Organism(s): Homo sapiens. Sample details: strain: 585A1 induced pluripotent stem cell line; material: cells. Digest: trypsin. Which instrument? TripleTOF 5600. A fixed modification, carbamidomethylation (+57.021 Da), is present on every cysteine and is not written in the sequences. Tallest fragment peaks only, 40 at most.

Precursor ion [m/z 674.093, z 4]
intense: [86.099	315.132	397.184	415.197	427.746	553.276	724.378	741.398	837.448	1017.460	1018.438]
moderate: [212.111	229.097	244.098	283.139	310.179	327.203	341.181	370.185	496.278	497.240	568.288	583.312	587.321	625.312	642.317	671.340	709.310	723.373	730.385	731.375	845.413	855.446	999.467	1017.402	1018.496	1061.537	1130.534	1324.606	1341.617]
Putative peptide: NNSVVQVLLAAGADPNLGDDFSSVYK 0.90
PTMs: none | Chemical formula: C118H185N31O41 | Calculated monoisotopic mass: 2692.3344 Da | Cleavages seen: 12 of 25 | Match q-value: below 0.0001 | Source protein: Mitochondrial disaggregase (CLPB, Q9H078) | Protein's organism: Homo sapiens
Marked peaks: 86.10 is imm(L/I) | 741.40 is b(7) | 724.38 is b(7)-NH3 | 1017.46 is y(9) | 397.18 is b(4)-H2O | 415.20 is b(4) | 837.45 is b(8)-NH3 | 315.13 is int(AGAD) | 497.24 is b(5)-NH3 | 583.31 is y(5) | 1130.53 is y(10) | 845.41 is y(7) | 642.32 is b(6) | 310.18 is y(2) | 496.28 is y(4) | 999.47 is y(9)-H2O | 723.37 is b(7)-H2O | 730.39 is y(6) | 229.10 is b(2) | 1324.61 is y(12)-NH3 | 1341.62 is y(12) | 327.20 is int(VVQ)